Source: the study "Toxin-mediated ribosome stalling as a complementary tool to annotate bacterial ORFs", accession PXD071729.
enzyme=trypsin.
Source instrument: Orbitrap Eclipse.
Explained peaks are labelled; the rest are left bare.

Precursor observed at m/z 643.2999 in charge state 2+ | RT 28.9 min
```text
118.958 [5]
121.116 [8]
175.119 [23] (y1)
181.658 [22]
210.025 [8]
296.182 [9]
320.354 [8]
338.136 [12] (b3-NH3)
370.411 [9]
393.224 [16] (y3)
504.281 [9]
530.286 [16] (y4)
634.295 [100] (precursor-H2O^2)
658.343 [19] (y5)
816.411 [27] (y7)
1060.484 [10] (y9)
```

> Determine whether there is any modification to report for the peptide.
Nope.

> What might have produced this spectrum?
* QPEDGTQHFAR (confidence 99%)